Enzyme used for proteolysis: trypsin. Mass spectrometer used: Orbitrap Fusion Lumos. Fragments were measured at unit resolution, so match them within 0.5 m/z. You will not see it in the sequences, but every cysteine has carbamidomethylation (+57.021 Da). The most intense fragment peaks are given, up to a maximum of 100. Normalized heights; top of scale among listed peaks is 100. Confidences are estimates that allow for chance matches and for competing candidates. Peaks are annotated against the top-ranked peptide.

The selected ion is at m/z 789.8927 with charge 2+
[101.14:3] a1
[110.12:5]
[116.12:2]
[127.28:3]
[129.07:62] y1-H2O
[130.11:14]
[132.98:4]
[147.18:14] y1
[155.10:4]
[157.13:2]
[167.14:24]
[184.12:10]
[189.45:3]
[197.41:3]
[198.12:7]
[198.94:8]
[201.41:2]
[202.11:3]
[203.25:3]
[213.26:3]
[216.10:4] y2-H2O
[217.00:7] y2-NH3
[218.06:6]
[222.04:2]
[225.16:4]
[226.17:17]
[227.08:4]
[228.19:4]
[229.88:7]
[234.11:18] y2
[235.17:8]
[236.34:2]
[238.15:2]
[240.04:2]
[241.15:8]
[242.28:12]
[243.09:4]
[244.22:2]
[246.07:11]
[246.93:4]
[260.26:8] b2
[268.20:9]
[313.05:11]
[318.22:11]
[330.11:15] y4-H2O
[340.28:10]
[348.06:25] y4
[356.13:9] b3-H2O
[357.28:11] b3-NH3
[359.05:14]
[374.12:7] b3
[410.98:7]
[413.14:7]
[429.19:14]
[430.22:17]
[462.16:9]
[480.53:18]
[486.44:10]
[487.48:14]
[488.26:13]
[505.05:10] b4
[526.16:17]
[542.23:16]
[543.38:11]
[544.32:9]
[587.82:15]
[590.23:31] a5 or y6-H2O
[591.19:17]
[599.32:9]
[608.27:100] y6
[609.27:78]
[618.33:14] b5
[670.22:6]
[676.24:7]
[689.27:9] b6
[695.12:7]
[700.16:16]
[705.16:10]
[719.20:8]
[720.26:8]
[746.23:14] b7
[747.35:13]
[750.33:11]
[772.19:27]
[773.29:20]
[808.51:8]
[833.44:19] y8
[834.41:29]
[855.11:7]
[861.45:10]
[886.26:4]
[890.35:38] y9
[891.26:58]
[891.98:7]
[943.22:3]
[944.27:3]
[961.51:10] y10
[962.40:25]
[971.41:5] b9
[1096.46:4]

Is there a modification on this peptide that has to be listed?
No, none.

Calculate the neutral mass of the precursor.
From (m/z − 1.00728) × 2 we get 1577.771 Da.

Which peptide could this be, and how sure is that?
#1 KMNMLAGPQPYGGSK 99%

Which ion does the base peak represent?
The peak at m/z 608.27 is assigned to y6, which represents the last 6 residues (PYGGSK), charge 1+.

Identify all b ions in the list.
b2, b3, b4, b5, b6, b7 and b9.

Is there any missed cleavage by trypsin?
1 left uncut: after K1.